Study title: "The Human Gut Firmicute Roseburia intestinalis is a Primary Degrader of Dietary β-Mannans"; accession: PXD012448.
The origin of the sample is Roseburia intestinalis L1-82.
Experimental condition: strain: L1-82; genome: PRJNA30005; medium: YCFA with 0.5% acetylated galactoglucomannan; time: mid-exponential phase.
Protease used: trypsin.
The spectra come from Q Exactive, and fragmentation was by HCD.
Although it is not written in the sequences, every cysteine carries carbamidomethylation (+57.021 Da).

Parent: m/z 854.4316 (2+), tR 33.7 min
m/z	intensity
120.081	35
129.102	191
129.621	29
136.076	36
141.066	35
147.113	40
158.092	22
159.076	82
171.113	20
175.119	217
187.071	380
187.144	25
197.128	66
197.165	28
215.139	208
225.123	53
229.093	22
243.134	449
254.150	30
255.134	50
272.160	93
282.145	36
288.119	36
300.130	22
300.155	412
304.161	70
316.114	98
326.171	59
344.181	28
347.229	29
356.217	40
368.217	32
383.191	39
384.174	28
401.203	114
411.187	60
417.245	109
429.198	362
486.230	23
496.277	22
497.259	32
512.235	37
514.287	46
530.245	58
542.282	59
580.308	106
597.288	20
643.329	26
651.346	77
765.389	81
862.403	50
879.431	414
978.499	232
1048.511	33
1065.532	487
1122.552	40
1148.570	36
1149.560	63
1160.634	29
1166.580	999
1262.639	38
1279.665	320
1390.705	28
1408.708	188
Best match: GEIEITSVNNAYLER (prob. 0.99)
Modifications: none
Chemical formula: C73H118N20O27
Monoisotopic mass: 1706.8475 Da
Precursor error: +0.7 ppm
Intensity explained: 86%
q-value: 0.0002
Protein match: Glucose-1-phosphate thymidylyltransferase (rfbA, C7G9J9)
Position in protein: 196-210
Species: Roseburia intestinalis
Order not fixed by the main ion series: G1-E2
Identified fragments: {"136.08": "imm(Y)", "158.09": "y1-17", "159.08": "a2", "175.12": "y1", "187.07": "b2", "187.14": "internal IT-28", "197.13": "internal IT-18", "215.14": "internal IT", "225.12": "internal EI-18", "229.09": "internal NN", "243.13": "internal EI", "272.16": "a3", "282.15": "b3-18", "300.13": "internal NNA", "300.16": "b3", "304.16": "y2", "326.17": "internal EIT-18", "344.18": "internal EIT", "356.22": "internal IEI", "401.20": "a4", "411.19": "b4-18", "417.25": "y3", "429.20": "b4", "514.29": "a5", "542.28": "b5", "580.31": "y4", "643.33": "b6", "651.35": "y5", "765.39": "y6", "862.40": "y7-17", "879.43": "y7", "978.50": "y8", "1048.51": "y9-17", "1065.53": "y9", "1148.57": "y10-18", "1149.56": "y10-17", "1166.58": "y10", "1262.64": "y11-17", "1279.67": "y11", "1390.71": "y12-18", "1408.71": "y12"}